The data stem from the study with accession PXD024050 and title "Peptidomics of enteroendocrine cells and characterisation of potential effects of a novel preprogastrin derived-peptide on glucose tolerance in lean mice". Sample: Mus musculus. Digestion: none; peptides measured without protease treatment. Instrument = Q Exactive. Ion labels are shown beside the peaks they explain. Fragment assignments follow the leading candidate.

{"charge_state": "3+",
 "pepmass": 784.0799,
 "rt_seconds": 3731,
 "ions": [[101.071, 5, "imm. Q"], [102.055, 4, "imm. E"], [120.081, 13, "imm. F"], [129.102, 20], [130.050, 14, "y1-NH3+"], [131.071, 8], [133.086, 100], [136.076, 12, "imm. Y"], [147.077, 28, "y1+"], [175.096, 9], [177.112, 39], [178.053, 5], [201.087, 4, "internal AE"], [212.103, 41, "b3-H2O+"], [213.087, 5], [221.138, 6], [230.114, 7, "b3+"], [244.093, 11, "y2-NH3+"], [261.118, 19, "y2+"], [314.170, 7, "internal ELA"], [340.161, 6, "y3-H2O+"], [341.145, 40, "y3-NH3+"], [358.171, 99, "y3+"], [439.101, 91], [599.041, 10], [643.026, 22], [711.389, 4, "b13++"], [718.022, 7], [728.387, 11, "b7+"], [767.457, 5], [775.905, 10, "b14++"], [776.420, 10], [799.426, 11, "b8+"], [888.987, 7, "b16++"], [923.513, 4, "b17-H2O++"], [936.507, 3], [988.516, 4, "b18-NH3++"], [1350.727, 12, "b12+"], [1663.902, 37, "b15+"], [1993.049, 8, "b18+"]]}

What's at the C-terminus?
Glutamine, i.e. Q.

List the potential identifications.
  ATGKQELAKYFLAELLSEPNQ (near certain)